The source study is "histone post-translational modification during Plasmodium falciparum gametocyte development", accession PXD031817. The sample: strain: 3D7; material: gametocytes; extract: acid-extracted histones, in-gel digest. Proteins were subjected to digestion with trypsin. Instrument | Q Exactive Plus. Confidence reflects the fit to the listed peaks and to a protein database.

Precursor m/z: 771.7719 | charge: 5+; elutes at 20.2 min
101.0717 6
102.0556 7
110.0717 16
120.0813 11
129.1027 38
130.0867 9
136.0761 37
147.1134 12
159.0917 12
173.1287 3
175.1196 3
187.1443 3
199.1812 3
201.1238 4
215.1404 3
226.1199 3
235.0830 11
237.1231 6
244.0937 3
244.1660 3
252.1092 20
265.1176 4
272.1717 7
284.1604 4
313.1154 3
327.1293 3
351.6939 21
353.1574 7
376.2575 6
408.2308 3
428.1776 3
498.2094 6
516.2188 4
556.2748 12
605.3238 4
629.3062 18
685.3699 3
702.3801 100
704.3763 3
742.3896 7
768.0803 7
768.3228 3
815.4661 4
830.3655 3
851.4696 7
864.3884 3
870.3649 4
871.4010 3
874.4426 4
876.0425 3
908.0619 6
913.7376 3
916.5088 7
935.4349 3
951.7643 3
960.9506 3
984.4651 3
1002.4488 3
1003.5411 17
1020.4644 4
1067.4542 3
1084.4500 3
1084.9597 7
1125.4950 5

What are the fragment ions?
102.0556 is immonium E | 110.0717 is immonium H | 129.1027 is y1-H2O | 130.0867 is y1-NH3 | 136.0761 is immonium Y | 147.1134 is y1 | 173.1287 is int. SL-CO | 187.1443 is int. TL-CO | 201.1238 is int. SL | 215.1404 is int. TL | 235.0830 is b2-NH3 | 237.1231 is int. TY-CO | 244.0937 is int. NE | 252.1092 is b2 | 265.1176 is int. TY | 327.1293 is int. PND | 351.6939 is y6++ | 353.1574 is b3 | 376.2575 is y3 | 408.2308 is y7++ | 428.1776 is int. PNDT | 498.2094 is b4-H2O | 516.2188 is b4 | 556.2748 is int. PNDTK | 605.3238 is y5 | 629.3062 is b5 | 702.3801 is y6 | 742.3896 is b6 | 815.4661 is y7 | 876.0425 is b21+++ | 913.7376 is b22+++ | 916.5088 is y8 | 1003.5411 is y9 | 1020.4644 is b8 | 1084.4500 is b17++ | 1084.9597 is b17++ isotope

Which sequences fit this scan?
NHTYILYDSNEHIC(+57.02)DYEKNESLISTLPNDTKK
Match confidence: 99%

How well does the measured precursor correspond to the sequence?
The computed m/z is 771.7694; the error is therefore +3.3 ppm.

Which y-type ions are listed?
y1, y3, y5, y6, y7, y8 and y9.

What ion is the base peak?
m/z: 702.3801 | Ion: y6 | Description: the last 6 residues (PNDTKK), charge 1+